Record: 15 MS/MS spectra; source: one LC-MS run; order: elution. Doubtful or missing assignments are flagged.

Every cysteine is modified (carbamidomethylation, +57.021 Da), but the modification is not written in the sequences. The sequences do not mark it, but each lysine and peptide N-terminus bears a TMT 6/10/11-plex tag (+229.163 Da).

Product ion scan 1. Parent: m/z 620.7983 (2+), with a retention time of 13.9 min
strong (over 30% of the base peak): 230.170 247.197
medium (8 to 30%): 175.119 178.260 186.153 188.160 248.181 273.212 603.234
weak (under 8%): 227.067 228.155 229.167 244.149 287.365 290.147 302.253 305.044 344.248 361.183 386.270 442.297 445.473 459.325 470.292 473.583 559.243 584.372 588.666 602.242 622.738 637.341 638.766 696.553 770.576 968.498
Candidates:
1) RTPS[Phospho]EADR: confident
Precursor error: +0.7 ppm | Order taken from the database: T2-P3, S4-E5
Fragment ions: 175.119 y1 | 230.170 intact tag | 290.147 y2 | 361.183 y3 | 386.270 b1 | 459.325 a2 | 470.292 b2-NH3 | 559.243 y5-H3PO4 | 584.372 b3 | 968.498 b7-H3PO4

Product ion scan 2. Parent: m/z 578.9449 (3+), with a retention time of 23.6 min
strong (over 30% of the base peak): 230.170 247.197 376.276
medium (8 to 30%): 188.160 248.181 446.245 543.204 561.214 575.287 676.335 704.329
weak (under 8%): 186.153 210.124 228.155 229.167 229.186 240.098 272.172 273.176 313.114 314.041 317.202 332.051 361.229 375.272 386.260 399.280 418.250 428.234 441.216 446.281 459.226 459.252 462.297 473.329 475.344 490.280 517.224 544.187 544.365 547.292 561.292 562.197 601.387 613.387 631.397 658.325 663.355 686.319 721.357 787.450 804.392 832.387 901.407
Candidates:
1) SEEEQSSSS[Phospho]VK: tentative
2) SEEEQSSS[Phospho]SVK: doubtful
3) SEEEQSS[Phospho]SSVK: doubtful
4) SEEEQS[Phospho]SSSVK: doubtful
The fragments leave the site open.
Fragment ions (best match): 230.170 intact tag | 317.202 b1 | 376.276 y1 | 418.250 a2 | 428.234 b2-H2O | 446.245 b2 | 475.344 y2 | 544.365 y3-H3PO4 | 547.292 a3 | 575.287 b3 | 631.397 y4-H3PO4 | 676.335 a4 | 686.319 b4-H2O | 704.329 b4 | 804.392 a5 | 832.387 b5 | 901.407 b6-H2O

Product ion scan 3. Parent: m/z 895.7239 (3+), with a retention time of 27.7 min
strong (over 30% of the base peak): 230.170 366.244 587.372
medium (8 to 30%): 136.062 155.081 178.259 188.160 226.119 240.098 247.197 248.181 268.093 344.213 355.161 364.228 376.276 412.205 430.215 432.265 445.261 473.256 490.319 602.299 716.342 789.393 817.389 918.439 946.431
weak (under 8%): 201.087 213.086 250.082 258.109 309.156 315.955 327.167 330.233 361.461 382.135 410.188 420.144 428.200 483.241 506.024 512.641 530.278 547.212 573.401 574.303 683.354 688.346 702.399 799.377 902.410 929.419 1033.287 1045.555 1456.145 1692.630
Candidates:
1) NEENTEPGAESS[Phospho]ENADDPNK: tentative
2) NEENTEPGAES[Phospho]SENADDPNK: tentative
The fragments leave the site open.
Fragment ions (best match): 226.119 internal PGA | 230.170 intact tag | 240.098 internal GAE-H2O | 258.109 internal GAE | 344.213 b1 | 355.161 internal EPGA | 376.276 y1 | 445.261 a2 | 473.256 b2 | 490.319 y2 | 574.303 a3 | 587.372 y3 | 602.299 b3 | 688.346 a4 | 702.399 y4 | 716.342 b4 | 789.393 a5 | 799.377 b5-H2O | 817.389 b5 | 918.439 a6 | 946.431 b6

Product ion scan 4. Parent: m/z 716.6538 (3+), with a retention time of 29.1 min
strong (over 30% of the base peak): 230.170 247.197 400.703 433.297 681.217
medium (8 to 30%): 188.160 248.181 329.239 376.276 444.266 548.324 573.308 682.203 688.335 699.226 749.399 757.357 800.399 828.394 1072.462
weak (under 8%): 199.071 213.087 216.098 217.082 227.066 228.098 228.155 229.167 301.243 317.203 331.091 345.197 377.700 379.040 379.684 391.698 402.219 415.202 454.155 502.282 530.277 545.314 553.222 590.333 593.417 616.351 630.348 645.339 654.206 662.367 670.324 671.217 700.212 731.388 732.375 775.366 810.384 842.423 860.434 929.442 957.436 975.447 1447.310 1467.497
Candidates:
1) VDEDS[Phospho]AEDTQSNDGK: leaning
2) VDEDSAEDT[Phospho]QSNDGK: doubtful
The fragments leave the site open.
Fragment ions (best match): 230.170 intact tag | 301.243 a1 | 329.239 b1 | 376.276 y1 | 433.297 y2 | 444.266 b2 | 545.314 a3 | 548.324 y3 | 573.308 b3 | 645.339 y4-NH3 | 662.367 y4 | 670.324 b4-H2O | 688.335 b4 | 731.388 y5-H2O | 732.375 y5-NH3 | 749.399 y5 | 757.357 b5-H3PO4 | 828.394 b6-H3PO4 | 860.434 y6-NH3 | 957.436 b7-H3PO4 | 1072.462 b8-H3PO4

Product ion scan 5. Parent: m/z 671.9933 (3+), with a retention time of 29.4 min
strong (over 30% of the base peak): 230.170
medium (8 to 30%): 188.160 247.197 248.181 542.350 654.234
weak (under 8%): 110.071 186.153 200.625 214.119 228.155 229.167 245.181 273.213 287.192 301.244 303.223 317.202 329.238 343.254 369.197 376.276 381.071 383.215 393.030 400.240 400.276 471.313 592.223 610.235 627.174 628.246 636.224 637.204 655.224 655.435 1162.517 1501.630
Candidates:
1) VAAALPGM[Oxidation]ESTQDRS[Phospho]R: fairly confident
Precursor error: +1.4 ppm | Order taken from the database: P6-R16
Fragment ions: 200.625 y3-H3PO4^2+ | 230.170 intact tag | 301.244 a1 | 329.238 b1 | 400.240 y3-H3PO4 | 400.276 b2 | 471.313 b3 | 542.350 b4 | 655.435 b5

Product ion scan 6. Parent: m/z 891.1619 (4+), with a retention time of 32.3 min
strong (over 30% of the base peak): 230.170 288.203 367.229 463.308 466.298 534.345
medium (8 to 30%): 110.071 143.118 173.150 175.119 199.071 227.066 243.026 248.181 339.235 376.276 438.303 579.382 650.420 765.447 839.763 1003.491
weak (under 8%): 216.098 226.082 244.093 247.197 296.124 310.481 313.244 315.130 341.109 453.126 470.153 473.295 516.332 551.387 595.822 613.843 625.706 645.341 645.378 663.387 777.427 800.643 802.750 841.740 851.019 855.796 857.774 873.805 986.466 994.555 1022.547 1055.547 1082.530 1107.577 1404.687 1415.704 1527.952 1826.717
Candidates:
1) HVIADQEVM[Oxidation]ETNRVES[Phospho]VEPS[Phospho]ENEASK: tentative
2) HVIADQEVM[Oxidation]ET[Phospho]NRVES[Phospho]VEPSENEASK: doubtful
3) HVIADQEVM[Oxidation]ET[Phospho]NRVESVEPS[Phospho]ENEASK: doubtful
The fragments leave the site open.
Fragment ions (best match): 110.071 imm. H | 216.098 internal TN | 230.170 intact tag | 244.093 internal DQ | 315.130 internal ADQ | 339.235 a1 | 367.229 b1 | 376.276 y1 | 438.303 a2 | 463.308 y2 | 466.298 b2 | 516.332 y3-H2O | 534.345 y3 | 551.387 a3 | 579.382 b3 | 645.378 y4-H2O | 650.420 b4 | 663.387 y4 | 765.447 b5 | 777.427 y5 | 994.555 a7 | 1022.547 b7

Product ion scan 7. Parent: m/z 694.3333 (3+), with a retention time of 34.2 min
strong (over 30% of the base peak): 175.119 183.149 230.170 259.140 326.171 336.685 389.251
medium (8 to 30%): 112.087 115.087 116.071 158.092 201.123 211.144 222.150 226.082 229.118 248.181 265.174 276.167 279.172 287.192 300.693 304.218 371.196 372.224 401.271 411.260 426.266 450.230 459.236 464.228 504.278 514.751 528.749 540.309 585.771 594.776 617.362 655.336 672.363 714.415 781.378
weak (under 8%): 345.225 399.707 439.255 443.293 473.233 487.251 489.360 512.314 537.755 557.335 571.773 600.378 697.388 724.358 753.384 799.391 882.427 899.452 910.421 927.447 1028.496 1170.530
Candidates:
1) GRNDS[Phospho]GEENVPLDLTR: confident
Precursor error: -0.4 ppm | Order taken from the database: S5-V10
Fragment ions: 112.087 imm. R-NH3 | 158.092 y1-NH3 | 175.119 y1 | 183.149 internal PL-CO | 201.123 internal LD-CO | 211.144 internal PL | 222.150 b2^2+ | 229.118 internal LD | 230.170 intact tag | 259.140 y2-NH3 | 276.167 y2 | 279.172 b3^2+ | 287.192 b1 | 326.171 internal PLD | 336.685 b4^2+ | 371.196 b5-H3PO4^2+ | 372.224 y3-NH3 | 389.251 y3 | 399.707 b6-H3PO4^2+ | 426.266 b2-NH3 | 439.255 internal PLDL | 443.293 b2 | 464.228 b7-H3PO4^2+ | 487.251 y4-NH3 | 504.278 y4 | 528.749 b8-H3PO4^2+ | 540.309 b3-NH3 | 557.335 b3 | 585.771 b9-H3PO4^2+ | 617.362 y5 | 655.336 b4-NH3 | 672.363 b4 | 697.388 y6-NH3 | 714.415 y6 | 927.447 b7-H3PO4 | 1170.530 b9-H3PO4

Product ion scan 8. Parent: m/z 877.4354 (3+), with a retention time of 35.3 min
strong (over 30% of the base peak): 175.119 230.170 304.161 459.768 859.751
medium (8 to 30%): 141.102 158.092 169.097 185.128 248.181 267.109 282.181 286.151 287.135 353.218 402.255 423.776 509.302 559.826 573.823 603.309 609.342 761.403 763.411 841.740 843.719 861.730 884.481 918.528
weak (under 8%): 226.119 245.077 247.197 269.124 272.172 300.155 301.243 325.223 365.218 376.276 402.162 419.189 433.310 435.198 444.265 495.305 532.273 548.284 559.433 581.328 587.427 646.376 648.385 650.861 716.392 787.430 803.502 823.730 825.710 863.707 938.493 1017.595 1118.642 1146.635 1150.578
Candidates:
1) KTDDVEAM[Oxidation]SS[Phospho]QPALALDER: tentative
2) KTDDVEAM[Oxidation]S[Phospho]SQPALALDER: tentative
The fragments leave the site open.
Fragment ions (best match): 141.102 internal PA-CO | 158.092 y1-NH3 | 169.097 internal PA | 175.119 y1 | 185.128 internal AL | 226.119 internal QP | 230.170 intact tag | 245.077 internal DE | 282.181 internal PAL | 286.151 y2-H2O | 287.135 y2-NH3 | 300.155 internal VEA | 304.161 y2 | 353.218 internal PALA | 402.162 y3-NH3 | 402.255 b3^2+ | 419.189 y3 | 459.768 b4^2+ | 509.302 b5^2+ | 532.273 y4 | 559.433 a1 | 573.823 b6^2+ | 581.328 internal PALALD | 587.427 b1 | 603.309 y5 | 609.342 b7^2+ | 716.392 y6 | 787.430 y7 | 803.502 b3 | 884.481 y8 | 918.528 b4 | 1017.595 b5 | 1118.642 a6 | 1146.635 b6

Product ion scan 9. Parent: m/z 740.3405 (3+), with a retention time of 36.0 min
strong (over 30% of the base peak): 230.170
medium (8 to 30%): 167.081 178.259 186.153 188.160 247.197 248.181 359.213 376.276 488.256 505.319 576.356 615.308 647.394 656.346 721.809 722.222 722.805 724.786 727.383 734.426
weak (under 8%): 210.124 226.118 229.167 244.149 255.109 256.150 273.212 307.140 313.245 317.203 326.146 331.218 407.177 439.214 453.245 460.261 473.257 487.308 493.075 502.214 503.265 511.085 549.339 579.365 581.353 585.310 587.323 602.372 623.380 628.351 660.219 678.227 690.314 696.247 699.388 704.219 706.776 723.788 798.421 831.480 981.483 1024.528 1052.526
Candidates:
1) EEPAAAGS[Phospho]GAAS[Phospho]PSAAEK: confident
Precursor error: +1.6 ppm | Order taken from the database: G7-S12
Fragment ions: 230.170 intact tag | 331.218 a1 | 359.213 b1 | 376.276 y1 | 460.261 a2 | 487.308 y2-H2O | 488.256 b2 | 505.319 y2 | 576.356 y3 | 585.310 b3 | 628.351 a4 | 647.394 y4 | 656.346 b4 | 699.388 a5 | 727.383 b5 | 734.426 y5 | 798.421 b6 | 831.480 y6 | 981.483 b9-H3PO4 | 1052.526 b10-H3PO4

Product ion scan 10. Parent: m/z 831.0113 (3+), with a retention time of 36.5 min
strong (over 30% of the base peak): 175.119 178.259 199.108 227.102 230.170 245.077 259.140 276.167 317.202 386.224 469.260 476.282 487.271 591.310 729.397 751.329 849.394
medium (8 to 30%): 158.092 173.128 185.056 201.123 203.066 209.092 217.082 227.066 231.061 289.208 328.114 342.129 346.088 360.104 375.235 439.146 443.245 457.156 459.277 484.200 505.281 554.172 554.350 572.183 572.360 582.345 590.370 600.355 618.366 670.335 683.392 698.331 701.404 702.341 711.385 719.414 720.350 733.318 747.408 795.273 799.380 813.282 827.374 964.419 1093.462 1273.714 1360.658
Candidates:
1) SS[Phospho]TLEPEDDDEDEEDTVTR: fairly confident
2) SST[Phospho]LEPEDDDEDEEDTVTR: doubtful
The fragments leave the site open.
Precursor error: +4.5 ppm | Order taken from the database: T3-L4, P6-D10
Fragment ions (best match): 158.092 y1-NH3 | 175.119 y1 | 230.170 intact tag | 259.140 y2-NH3 | 276.167 y2 | 289.208 a1 | 317.202 b1 | 342.129 internal PED | 346.088 internal DDD | 360.104 internal EDD | 375.235 y3 | 386.224 b2-H3PO4 | 457.156 internal PEDD | 476.282 y4 | 484.200 b2 | 487.271 b3-H3PO4 | 572.183 internal PEDDD | 591.310 y5 | 600.355 b4-H3PO4 | 670.335 a4 | 698.331 b4 | 702.341 y6-H2O | 720.350 y6 | 729.397 b5-H3PO4 | 799.380 a5 | 827.374 b5 | 849.394 y7 | 964.419 y8 | 1093.462 y9

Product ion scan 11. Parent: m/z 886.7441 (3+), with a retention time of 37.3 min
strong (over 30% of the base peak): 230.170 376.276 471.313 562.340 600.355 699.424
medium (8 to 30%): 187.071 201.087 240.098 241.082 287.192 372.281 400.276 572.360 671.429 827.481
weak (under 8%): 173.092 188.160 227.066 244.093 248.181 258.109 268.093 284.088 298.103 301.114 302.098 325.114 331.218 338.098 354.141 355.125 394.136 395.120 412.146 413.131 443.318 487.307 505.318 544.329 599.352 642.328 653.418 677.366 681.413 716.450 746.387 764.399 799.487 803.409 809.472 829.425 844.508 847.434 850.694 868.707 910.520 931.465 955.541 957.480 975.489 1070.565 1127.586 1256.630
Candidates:
1) GLAEVQQDGEAEEGAT[Phospho]SDGEK: leaning
2) GLAEVQQDGEAEEGATS[Phospho]DGEK: doubtful
The fragments leave the site open.
Fragment ions (best match): 173.092 internal AE-CO | 187.071 internal GE | 201.087 internal AE | 230.170 intact tag | 240.098 internal GEA-H2O | 244.093 internal QD | 258.109 internal GEA | 284.088 internal DGE-H2O | 287.192 b1 | 301.114 internal QDG | 302.098 internal DGE | 372.281 a2 | 376.276 y1 | 400.276 b2 | 443.318 a3 | 471.313 b3 | 487.307 y2-H2O | 505.318 y2 | 544.329 y3-H2O | 562.340 y3 | 572.360 a4 | 600.355 b4 | 671.429 a5 | 677.366 y4 | 681.413 b5-H2O | 699.424 b5 | 746.387 y5-H2O | 764.399 y5 | 799.487 a6 | 809.472 b6-H2O | 827.481 b6 | 847.434 y6-H3PO4 | 955.541 b7 | 975.489 y8-H3PO4 | 1070.565 b8 | 1127.586 b9 | 1256.630 b10

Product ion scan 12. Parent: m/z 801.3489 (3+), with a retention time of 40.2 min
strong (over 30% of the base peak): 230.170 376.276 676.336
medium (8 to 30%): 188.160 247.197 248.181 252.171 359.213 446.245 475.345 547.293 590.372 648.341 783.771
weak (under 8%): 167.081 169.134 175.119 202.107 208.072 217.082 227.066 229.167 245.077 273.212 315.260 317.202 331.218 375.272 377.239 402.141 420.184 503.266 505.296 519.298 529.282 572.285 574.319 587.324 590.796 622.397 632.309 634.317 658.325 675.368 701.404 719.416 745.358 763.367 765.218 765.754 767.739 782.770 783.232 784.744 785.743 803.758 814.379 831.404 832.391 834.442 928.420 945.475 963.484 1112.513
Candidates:
1) ESTESS[Phospho]NT[Phospho]TIEDEDVK: tentative
2) ESTESS[Phospho]NTT[Phospho]IEDEDVK: doubtful
3) ESTESSNT[Phospho]T[Phospho]IEDEDVK: doubtful
The fragments leave the site open.
Fragment ions (best match): 230.170 intact tag | 331.218 a1 | 359.213 b1 | 376.276 y1 | 446.245 b2 | 475.345 y2 | 519.298 a3 | 529.282 b3-H2O | 547.293 b3 | 590.372 y3 | 648.341 a4 | 658.325 b4-H2O | 676.336 b4 | 701.404 y4-H2O | 719.416 y4 | 745.358 b5-H2O | 763.367 b5 | 832.391 b6-H3PO4 | 834.442 y5 | 945.475 y6-H2O | 963.484 y6

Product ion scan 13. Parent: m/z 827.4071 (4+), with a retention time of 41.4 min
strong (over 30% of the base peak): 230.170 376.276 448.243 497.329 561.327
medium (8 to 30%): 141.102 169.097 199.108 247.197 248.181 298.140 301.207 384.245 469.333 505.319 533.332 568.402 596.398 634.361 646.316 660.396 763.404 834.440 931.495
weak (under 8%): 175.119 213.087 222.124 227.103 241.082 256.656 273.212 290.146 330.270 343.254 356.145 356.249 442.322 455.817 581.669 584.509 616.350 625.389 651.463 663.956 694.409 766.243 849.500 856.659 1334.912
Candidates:
1) AM[Oxidation]IVPSS[Phospho]PSKT[Phospho]PEEVSTPAEEEK: doubtful
2) AM[Oxidation]IVPSS[Phospho]PSKTPEEVST[Phospho]PAEEEK: doubtful
3) AM[Oxidation]IVPS[Phospho]S[Phospho]PSKTPEEVSTPAEEEK: doubtful
4) AM[Oxidation]IVPSS[Phospho]PSKTPEEVS[Phospho]TPAEEEK: doubtful
The fragments leave the site open.
Fragment ions (best match): 230.170 intact tag | 273.212 a1 | 298.140 internal PAE | 301.207 b1 | 356.145 internal PEE | 376.276 y1 | 384.245 b2-CH4SO | 448.243 b2 | 497.329 b3-CH4SO | 505.319 y2 | 533.332 a3 | 561.327 b3 | 596.398 b4-CH4SO | 616.350 y3-H2O | 634.361 y3 | 660.396 b4 | 763.404 y4 | 834.440 y5 | 931.495 y6

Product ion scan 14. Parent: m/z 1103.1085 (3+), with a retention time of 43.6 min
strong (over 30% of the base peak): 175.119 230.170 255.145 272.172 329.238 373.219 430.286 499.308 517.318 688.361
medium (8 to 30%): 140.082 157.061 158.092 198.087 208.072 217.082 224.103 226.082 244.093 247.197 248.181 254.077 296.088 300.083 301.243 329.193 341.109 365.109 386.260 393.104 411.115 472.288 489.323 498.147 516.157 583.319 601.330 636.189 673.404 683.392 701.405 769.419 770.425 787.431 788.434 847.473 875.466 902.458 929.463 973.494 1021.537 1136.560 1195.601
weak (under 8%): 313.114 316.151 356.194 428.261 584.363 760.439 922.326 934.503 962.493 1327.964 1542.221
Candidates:
1) VTSPSSSSSSSSSDS[Phospho]ES[Phospho]DDEADVSEVTPR: doubtful
2) VTSPSSSSSSSS[Phospho]SDSES[Phospho]DDEADVSEVTPR: doubtful
3) VTSPSSSSSSS[Phospho]SSDSES[Phospho]DDEADVSEVTPR: doubtful
4) VTSPSSSSSSSSS[Phospho]DSES[Phospho]DDEADVSEVTPR: doubtful
The fragments leave the site open.
Fragment ions (best match): 158.092 y1-NH3 | 175.119 y1 | 217.082 internal SE | 230.170 intact tag | 255.145 y2-NH3 | 272.172 y2 | 301.243 a1 | 316.151 internal VSE | 329.238 b1 | 356.194 y3-NH3 | 373.219 y3 | 430.286 b2 | 472.288 y4 | 489.323 a3 | 499.308 b3-H2O | 517.318 b3 | 583.319 y5-H2O | 601.330 y5 | 673.404 a5 | 683.392 b5-H2O | 688.361 y6 | 701.405 b5 | 760.439 a6 | 769.419 y7-H2O | 770.425 b6-H2O | 787.431 y7 | 788.434 b6 | 847.473 a7 | 875.466 b7 | 902.458 y8 | 934.503 a8 | 962.493 b8 | 973.494 y9 | 1136.560 b10

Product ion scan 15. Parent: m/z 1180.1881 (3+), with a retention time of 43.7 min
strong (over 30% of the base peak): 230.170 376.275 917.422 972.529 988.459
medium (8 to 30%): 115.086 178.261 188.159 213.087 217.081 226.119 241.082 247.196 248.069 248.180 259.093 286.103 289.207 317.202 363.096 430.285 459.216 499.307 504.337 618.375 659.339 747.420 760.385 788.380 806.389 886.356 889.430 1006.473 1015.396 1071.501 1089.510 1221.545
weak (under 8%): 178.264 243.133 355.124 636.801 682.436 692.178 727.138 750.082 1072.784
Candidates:
1) SIS[Phospho]CEEATCSDTSESILEEEPQENQK: confident
Precursor error: +0.2 ppm | Order taken from the database: S3-E5, A7-E20, P21-Q22
Fragment ions: 217.081 internal DT | 226.119 internal PQ | 230.170 intact tag | 241.082 internal EE-H2O | 243.133 internal LE | 248.069 internal CS | 259.093 internal EE | 289.207 a1 | 317.202 b1 | 363.096 internal CSD | 376.275 y1 | 430.285 b2 | 499.307 b3-H3PO4 | 504.337 y2 | 618.375 y3 | 659.339 b4-H3PO4 | 747.420 y4 | 788.380 b5-H3PO4 | 886.356 b5 | 917.422 b6-H3PO4 | 972.529 y6 | 988.459 b7-H3PO4 | 1015.396 b6 | 1089.510 b8-H3PO4

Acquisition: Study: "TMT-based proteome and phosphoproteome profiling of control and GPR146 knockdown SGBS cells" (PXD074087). Taxonomy: Homo sapiens. Urea lysis, TCEP/chloroacetamide, Lys-C/trypsin digestion, HLB desalting; TiO2 phosphopeptide enrichment; TMT6plex labelling, pooling, high-pH RP fractionation; nLC1000 with 50 cm EasySpray C18, 70 min gradient, Orbitrap Fusion Lumos DDA positive mode, HCD. The sample: strain: SGBS; material: preadipocyte cells; extract: TiO2-enriched phosphopeptides; multiplexed conditions: control and GPR146 knockdown, 3 replicates each. Cleaved with trypsin. The instrument was Orbitrap Fusion Lumos, and the fragmentation method was HCD.